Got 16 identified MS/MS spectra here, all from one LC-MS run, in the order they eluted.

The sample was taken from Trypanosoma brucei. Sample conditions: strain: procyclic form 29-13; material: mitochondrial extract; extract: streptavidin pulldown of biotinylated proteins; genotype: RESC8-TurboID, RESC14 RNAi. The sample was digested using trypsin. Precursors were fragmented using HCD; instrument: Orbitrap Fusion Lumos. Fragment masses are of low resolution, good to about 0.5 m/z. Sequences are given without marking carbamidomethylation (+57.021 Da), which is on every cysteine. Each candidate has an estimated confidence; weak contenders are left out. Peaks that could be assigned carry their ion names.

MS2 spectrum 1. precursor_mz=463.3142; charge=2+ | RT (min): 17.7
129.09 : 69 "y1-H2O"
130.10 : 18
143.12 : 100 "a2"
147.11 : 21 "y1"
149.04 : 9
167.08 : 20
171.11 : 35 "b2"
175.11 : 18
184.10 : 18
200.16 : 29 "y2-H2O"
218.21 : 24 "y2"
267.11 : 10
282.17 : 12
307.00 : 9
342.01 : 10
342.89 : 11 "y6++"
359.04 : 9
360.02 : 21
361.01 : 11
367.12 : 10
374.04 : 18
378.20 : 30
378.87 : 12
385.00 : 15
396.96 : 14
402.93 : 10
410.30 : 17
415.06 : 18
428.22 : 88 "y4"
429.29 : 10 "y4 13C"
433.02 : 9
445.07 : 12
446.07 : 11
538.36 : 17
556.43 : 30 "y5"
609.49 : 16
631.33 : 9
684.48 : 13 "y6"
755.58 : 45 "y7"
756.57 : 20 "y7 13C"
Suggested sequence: AVAKKPLAK
Assignment confidence: almost certain
Precursor error: +2.0 ppm
Intensity explained: 56%
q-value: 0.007
Measured neutral mass: 924.614 Da

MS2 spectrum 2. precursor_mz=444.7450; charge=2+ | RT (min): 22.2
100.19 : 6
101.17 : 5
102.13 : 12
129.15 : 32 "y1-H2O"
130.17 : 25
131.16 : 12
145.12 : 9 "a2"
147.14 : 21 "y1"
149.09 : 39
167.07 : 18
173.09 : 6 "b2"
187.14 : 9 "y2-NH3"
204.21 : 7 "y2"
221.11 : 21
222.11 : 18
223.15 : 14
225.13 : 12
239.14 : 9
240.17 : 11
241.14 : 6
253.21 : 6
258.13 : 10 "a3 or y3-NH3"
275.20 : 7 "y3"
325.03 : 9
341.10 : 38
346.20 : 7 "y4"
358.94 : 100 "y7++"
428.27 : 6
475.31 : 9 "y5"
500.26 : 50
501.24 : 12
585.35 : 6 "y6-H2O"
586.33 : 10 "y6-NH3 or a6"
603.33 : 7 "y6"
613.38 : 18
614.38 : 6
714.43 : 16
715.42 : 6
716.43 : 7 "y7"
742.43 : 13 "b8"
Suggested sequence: ATLQEAAGK
Assignment confidence: almost certain
Precursor error: +4.7 ppm
Intensity explained: 41%
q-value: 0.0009
Protein match: I/6 autoantigen (Q26768)
Measured neutral mass: 887.475 Da

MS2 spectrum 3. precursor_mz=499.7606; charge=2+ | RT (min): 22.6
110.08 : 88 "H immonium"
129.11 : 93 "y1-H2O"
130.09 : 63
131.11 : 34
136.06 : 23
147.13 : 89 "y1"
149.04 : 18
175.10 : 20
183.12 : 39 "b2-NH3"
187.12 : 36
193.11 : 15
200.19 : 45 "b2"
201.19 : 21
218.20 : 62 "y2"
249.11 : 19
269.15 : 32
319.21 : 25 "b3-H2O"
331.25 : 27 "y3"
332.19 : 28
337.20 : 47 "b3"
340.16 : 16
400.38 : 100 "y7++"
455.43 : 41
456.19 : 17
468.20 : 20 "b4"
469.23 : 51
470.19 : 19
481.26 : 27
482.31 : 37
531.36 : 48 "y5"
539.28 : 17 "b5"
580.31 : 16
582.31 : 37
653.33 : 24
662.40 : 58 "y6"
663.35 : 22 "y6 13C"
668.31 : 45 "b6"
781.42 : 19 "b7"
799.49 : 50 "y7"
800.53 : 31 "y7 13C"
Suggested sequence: AQHMAEIAK
Assignment confidence: almost certain
Precursor error: +5.1 ppm
Intensity explained: 61%
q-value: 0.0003
Protein match: Phytoene synthase (Tb11.01.1660, Q383T9)
Measured neutral mass: 997.507 Da

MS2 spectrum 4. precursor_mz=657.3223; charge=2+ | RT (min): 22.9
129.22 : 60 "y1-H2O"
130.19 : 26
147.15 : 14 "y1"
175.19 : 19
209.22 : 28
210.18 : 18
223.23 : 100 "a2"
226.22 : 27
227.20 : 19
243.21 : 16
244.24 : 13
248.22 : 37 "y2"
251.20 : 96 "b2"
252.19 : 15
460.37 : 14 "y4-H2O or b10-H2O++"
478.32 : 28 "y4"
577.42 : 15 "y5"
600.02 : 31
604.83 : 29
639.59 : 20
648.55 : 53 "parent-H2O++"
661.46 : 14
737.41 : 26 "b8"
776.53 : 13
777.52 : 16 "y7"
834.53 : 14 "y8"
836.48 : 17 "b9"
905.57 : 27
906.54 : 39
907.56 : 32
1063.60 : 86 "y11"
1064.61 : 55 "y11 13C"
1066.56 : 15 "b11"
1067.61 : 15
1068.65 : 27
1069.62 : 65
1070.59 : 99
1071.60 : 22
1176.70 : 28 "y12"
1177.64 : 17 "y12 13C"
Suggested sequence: HLGGDGAEVTETK
Assignment confidence: almost certain
Precursor error: +3.1 ppm
Intensity explained: 53%
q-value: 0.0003
Protein match: RanBP2-type domain-containing protein (Tb10.70.1120, Q38B22)
Measured neutral mass: 1312.630 Da

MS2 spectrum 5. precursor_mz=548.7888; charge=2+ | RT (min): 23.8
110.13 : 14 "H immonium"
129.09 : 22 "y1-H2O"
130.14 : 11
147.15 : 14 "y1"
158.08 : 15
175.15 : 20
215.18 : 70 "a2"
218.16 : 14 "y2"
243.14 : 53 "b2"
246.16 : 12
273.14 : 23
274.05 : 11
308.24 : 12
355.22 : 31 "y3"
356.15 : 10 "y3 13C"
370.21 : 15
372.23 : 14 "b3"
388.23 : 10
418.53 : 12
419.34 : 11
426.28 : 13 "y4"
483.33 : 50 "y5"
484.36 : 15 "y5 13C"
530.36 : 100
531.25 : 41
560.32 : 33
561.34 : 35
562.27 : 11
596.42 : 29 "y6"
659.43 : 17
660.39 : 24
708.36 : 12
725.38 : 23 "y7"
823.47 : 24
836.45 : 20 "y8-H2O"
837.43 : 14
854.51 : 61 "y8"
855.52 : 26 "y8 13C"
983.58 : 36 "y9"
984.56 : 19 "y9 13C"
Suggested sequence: IEEELGAHAK
Assignment confidence: almost certain
Precursor error: +6.4 ppm
Intensity explained: 54%
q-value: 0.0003
Protein match: phosphopyruvate hydratase (Tb10.70.4740, Q38BV6)
Measured neutral mass: 1095.563 Da

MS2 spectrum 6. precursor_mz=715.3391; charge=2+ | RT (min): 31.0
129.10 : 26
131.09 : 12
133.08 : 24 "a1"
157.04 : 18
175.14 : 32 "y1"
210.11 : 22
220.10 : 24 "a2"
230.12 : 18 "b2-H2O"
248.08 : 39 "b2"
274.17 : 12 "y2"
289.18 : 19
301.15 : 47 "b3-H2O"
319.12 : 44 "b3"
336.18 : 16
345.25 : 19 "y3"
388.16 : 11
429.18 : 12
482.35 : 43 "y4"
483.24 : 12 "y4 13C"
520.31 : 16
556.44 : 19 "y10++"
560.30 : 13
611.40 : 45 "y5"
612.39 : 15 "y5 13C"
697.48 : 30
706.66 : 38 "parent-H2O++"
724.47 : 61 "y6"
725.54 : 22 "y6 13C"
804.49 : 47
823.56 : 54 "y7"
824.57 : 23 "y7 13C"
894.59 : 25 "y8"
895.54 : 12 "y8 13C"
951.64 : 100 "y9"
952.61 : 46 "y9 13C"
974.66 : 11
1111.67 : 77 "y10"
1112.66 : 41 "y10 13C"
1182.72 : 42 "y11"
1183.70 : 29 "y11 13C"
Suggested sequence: CSACGAVIEHAVR
Assignment confidence: almost certain
Precursor error: +2.4 ppm
Intensity explained: 79%
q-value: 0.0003
Protein match: DUF3456 domain-containing protein (Tb11.02.2840, Q385Q0)
Measured neutral mass: 1428.664 Da

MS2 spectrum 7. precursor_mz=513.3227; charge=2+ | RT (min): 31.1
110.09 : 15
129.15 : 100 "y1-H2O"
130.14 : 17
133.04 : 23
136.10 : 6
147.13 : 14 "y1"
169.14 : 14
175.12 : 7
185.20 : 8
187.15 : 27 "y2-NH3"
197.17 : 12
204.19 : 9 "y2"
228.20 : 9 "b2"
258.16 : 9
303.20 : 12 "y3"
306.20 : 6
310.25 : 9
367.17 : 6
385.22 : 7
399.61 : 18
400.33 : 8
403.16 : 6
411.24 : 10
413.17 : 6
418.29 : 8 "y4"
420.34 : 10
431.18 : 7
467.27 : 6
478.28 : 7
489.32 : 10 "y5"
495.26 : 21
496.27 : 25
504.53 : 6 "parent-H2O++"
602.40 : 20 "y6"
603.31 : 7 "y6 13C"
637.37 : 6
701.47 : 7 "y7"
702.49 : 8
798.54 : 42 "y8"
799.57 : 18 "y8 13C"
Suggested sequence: VKPVLADVGK
Assignment confidence: almost certain
Precursor error: +2.7 ppm
Intensity explained: 51%
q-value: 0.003
Protein match: Uncharacterized protein (Tb07.13M20.300, Q57YB5)
Measured neutral mass: 1024.631 Da

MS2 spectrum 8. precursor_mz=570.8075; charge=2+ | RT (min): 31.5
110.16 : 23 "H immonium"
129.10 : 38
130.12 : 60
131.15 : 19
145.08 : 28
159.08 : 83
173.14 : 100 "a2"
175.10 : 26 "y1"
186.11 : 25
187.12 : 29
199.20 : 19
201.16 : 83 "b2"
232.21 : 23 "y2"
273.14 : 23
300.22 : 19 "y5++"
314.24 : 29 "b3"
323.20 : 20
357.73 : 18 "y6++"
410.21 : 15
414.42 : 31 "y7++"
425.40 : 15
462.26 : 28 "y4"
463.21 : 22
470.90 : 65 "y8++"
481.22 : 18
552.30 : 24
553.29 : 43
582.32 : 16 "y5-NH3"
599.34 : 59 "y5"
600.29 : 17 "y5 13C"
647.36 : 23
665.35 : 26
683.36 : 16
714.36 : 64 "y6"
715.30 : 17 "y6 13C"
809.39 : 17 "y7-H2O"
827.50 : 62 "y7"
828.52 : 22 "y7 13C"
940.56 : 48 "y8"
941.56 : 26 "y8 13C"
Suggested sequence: SILLDHTEGR
Assignment confidence: almost certain
Precursor error: +6.1 ppm
Intensity explained: 59%
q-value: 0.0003
Protein match: Uncharacterized protein (Tb09.244.2620, Q38CX2)
Measured neutral mass: 1139.600 Da

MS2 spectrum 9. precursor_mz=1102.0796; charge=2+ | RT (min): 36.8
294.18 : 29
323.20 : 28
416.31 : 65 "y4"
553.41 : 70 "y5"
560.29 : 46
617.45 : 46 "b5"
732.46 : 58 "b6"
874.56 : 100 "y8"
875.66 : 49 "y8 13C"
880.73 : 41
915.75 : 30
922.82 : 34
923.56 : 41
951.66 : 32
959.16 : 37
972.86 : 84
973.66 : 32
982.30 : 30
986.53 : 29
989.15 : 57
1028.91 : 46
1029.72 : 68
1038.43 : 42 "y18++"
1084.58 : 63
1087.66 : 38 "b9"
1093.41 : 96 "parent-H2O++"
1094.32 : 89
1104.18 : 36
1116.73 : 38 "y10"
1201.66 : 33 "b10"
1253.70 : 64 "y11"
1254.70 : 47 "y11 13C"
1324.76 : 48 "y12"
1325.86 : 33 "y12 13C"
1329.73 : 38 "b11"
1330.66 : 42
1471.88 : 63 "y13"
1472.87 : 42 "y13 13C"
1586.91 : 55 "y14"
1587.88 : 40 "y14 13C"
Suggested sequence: KVFEIDFAHNQPSHHGVIK
Assignment confidence: almost certain
Precursor error: +5.1 ppm
Intensity explained: 54%
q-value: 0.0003
Protein match: Acetyl-CoA carboxylase, putative (Tb08.10K10.720, Q57YR7)
Measured neutral mass: 2202.145 Da

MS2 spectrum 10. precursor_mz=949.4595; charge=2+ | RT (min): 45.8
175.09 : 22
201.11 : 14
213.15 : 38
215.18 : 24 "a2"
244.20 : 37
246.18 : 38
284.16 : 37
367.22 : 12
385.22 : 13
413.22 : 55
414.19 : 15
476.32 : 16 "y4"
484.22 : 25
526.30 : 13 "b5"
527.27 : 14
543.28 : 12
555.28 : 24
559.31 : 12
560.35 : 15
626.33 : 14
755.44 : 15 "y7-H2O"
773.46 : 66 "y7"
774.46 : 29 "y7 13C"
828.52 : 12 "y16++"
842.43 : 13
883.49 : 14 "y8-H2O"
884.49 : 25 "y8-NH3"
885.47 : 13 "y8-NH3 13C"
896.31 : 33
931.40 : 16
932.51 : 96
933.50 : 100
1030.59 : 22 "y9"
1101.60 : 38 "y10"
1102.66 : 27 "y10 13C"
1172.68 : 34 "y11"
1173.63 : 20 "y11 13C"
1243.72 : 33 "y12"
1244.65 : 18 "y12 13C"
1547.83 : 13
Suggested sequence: EIPDAEAAAEQPAEDLTK
Assignment confidence: almost certain
Precursor error: +4.8 ppm
Intensity explained: 38%
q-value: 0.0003
Protein match: Paraflagellar rod protein (Tb03.5L5.480, Q580U4)
Measured neutral mass: 1896.904 Da

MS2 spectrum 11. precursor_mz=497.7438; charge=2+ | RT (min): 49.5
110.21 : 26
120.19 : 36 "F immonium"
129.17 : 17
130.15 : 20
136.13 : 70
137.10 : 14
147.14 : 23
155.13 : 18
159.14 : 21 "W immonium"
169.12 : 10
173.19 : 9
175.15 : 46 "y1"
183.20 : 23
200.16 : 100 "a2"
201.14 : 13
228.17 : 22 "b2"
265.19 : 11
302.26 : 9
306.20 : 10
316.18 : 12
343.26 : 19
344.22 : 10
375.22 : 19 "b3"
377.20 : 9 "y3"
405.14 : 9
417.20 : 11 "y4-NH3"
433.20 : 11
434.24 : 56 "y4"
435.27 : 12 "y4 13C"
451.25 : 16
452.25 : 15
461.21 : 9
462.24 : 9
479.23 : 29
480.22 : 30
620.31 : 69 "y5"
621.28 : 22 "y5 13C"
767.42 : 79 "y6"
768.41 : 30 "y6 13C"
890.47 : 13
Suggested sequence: NLFWGSDR
Assignment confidence: almost certain
Precursor error: +6.2 ppm
Intensity explained: 54%
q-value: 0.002
Protein match: Cytochrome c oxidase subunit 10, putative (Tb11.01.4702, Q382M2)
Measured neutral mass: 993.473 Da

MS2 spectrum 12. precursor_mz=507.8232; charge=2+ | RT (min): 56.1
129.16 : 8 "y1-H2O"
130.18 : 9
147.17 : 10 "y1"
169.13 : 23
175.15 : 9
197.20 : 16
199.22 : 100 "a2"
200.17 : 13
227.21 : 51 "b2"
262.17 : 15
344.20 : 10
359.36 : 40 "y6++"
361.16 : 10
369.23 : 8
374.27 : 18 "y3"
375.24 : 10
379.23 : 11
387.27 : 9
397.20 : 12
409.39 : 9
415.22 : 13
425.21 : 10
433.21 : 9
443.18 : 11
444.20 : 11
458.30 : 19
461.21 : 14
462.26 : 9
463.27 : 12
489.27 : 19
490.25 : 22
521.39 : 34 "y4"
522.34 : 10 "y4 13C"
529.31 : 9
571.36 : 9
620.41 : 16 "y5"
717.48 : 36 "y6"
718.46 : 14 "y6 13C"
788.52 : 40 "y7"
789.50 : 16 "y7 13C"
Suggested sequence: IIAPVFNLK
Assignment confidence: almost certain
Precursor error: +4.4 ppm
Intensity explained: 54%
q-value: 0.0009
Protein match: Large ribosomal subunit protein uL4m (Tb11.02.3810, Q385G8)
Measured neutral mass: 1013.632 Da

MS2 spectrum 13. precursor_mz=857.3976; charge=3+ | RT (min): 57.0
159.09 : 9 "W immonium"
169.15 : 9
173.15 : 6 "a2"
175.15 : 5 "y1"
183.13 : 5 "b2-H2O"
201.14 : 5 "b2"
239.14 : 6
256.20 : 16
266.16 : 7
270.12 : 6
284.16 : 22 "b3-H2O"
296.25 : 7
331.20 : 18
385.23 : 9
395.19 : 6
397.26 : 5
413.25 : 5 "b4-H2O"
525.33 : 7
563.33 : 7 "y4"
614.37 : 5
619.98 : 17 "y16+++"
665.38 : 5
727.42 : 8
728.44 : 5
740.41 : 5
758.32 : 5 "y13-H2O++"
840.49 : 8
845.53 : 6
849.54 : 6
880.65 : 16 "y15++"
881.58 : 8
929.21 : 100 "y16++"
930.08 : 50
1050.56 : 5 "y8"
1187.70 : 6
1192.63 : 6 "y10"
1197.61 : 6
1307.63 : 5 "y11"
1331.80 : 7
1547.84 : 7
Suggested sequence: EATEPWPPELLDAADKEDQMER
Assignment confidence: highly likely
Precursor error: +2.6 ppm
Intensity explained: 49%
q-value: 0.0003
Protein match: Acetyl-CoA carboxylase, putative (Tb08.10K10.720, Q57YR7)
Measured neutral mass: 2569.171 Da

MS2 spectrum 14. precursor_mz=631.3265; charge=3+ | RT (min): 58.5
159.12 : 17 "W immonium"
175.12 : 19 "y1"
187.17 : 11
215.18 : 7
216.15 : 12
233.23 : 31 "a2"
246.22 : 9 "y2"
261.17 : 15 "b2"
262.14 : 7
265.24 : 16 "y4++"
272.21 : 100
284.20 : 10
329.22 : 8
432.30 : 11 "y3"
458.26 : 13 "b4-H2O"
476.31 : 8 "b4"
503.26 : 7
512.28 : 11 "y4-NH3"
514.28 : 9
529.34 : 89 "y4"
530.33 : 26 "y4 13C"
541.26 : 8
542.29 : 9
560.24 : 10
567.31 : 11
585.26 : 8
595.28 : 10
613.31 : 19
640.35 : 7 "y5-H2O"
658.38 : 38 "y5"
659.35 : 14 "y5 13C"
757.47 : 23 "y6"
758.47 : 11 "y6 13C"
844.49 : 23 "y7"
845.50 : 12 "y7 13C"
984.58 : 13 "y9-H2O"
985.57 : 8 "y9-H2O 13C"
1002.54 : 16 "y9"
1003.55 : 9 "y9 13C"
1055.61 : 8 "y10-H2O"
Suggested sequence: LFNTLETAGTSVEPWAR
Assignment confidence: almost certain
Precursor error: +5.3 ppm
Intensity explained: 64%
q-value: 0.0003
Protein match: Enoyl-CoA hydratase/isomerase domain-containing protein (Tb11.01.1910, Q383R4)
Measured neutral mass: 1890.958 Da

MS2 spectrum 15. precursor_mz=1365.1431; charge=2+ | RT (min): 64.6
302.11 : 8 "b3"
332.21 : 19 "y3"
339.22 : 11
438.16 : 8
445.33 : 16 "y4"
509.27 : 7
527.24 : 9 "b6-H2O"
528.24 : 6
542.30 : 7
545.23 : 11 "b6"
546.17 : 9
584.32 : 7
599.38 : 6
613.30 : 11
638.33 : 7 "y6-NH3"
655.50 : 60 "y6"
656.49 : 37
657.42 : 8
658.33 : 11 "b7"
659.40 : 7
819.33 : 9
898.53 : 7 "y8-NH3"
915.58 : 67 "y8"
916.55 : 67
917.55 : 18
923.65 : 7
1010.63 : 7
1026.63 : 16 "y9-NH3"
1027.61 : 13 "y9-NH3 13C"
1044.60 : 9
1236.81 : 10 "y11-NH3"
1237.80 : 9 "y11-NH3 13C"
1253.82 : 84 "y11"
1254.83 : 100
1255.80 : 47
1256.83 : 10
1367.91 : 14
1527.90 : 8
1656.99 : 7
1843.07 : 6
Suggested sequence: GDEGDAIDDGEECIPLQPYPLLNAK
Assignment confidence: highly likely
Precursor error: +6.5 ppm
Intensity explained: 44%
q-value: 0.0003
Protein match: Acetyl-CoA carboxylase, putative (Tb08.10K10.720, Q57YR7)
Measured neutral mass: 2728.272 Da

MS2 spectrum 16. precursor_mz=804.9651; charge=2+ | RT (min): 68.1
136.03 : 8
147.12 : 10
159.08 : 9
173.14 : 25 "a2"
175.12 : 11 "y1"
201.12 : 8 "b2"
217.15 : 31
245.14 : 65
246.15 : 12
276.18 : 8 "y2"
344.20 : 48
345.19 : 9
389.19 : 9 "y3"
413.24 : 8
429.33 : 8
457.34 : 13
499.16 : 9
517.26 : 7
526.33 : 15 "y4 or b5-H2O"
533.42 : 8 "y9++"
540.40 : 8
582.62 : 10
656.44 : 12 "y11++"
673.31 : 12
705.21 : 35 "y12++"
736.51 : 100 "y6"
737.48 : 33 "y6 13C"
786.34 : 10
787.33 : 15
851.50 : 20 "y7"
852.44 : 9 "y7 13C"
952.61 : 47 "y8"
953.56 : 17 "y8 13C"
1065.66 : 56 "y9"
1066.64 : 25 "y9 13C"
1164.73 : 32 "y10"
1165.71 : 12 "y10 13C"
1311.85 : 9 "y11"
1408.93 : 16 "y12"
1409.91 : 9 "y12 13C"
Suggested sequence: SIPFVLTDPLHITR
Assignment confidence: almost certain
Precursor error: +7.5 ppm
Intensity explained: 64%
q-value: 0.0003
Protein match: Uncharacterized protein (Tb07.5F10.840, Q57UM3)
Measured neutral mass: 1607.916 Da